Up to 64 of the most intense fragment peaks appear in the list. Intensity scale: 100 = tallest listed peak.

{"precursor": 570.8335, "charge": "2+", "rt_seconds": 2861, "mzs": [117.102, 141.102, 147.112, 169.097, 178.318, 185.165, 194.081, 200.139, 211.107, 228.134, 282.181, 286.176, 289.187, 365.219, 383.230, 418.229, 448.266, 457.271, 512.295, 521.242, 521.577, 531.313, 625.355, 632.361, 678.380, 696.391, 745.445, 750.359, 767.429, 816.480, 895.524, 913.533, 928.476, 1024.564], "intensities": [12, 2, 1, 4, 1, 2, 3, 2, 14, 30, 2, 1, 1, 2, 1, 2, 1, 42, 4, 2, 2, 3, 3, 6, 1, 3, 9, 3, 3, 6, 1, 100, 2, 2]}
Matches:
- VQPALTLEAAK (99%)
PTMs: none | Monoisotopic mass: 1139.6550 Da | Mass error: -2.3 ppm | Neutral mass: 1139.652 Da | Residues the ladder does not order: V1-Q2
Interpreted peaks: 141.102 (internal PA-CO), 147.112 (y1), 169.097 (internal PA), 200.139 (a2), 211.107 (b2-NH3), 228.134 (b2), 282.181 (internal PAL), 286.176 (internal ALT), 289.187 (y3), 383.230 (internal PALT), 418.229 (y4), 448.266 (y9-H2O²⁺), 457.271 (y9²⁺), 512.295 (y10-H2O²⁺), 531.313 (y5), 625.355 (internal PALTLE), 632.361 (y6), 745.445 (y7), 816.480 (y8), 895.524 (y9-H2O), 913.533 (y9), 1024.564 (y10-NH3)

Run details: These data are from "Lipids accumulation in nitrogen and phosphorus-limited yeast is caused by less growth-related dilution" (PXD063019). Organisms in this study: Yarrowia lipolytica and Rhodotorula toruloides. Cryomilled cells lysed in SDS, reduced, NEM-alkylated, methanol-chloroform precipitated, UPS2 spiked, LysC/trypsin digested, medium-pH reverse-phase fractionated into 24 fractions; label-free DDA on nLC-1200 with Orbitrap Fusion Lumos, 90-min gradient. Proteins were cut into peptides with trypsin. Fragmentation = HCD.